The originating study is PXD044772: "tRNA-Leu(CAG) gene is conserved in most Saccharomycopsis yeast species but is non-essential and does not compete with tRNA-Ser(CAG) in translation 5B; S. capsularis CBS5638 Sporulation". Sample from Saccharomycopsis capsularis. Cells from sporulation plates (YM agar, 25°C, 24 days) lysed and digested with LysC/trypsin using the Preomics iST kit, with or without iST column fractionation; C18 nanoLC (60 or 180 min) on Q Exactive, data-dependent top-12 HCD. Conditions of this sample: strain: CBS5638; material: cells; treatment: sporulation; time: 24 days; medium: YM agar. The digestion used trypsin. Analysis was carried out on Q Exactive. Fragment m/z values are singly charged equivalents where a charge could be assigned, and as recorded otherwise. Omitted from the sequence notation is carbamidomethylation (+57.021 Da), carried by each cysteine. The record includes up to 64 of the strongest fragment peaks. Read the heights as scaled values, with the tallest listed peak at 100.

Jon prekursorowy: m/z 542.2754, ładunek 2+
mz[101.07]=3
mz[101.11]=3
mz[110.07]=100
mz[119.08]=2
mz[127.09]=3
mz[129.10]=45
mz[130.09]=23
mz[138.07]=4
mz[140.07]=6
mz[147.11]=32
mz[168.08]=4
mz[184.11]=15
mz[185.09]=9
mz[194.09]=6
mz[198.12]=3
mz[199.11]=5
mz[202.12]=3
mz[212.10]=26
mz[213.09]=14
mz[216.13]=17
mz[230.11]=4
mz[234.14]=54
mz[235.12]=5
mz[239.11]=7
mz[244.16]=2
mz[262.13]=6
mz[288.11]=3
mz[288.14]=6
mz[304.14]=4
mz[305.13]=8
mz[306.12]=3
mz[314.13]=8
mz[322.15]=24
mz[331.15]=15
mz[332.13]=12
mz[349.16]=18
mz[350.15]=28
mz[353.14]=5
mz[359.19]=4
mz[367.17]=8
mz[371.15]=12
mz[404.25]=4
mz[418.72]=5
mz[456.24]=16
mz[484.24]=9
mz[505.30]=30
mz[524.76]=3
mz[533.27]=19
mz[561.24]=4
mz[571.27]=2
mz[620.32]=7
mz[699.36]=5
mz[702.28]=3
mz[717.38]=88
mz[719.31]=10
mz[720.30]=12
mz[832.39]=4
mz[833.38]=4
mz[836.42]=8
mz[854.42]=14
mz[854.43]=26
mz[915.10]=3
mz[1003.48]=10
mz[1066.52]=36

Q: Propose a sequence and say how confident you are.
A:
  QTHPDTGISK [very high]

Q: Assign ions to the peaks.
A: imm. H 110.07 | y7 717.38 | y2 234.14 | y1-H2O 129.10 | y1 147.11 | y5 505.30 | b3-NH3 350.15 | b2-H2O 212.10 | y8 854.43 | y1-NH3 130.09 | precursor-H2O++ 533.27 | b3-H2O 349.16 | y2-H2O 216.13 | b2-NH3 213.09 | int. PDTG 371.15 | b7-NH3 720.30 | b7-H2O 719.31 | int. PDTGI 484.24 | int. PDT 314.13 | y8-H2O 836.42 | b3 367.17 | y6 620.32 | int. TH 239.11 | y7-H2O 699.36 | y8-H2O++ 418.72 | int. HP 235.12 | b8-NH3 833.38 | b8-H2O 832.39 | y4 404.25 | y7++ 359.19 | b5-H2O 561.24 | b2 230.11 | a2 202.12 | imm. K 101.11 | a1 101.07 | int. PDTGIS 571.27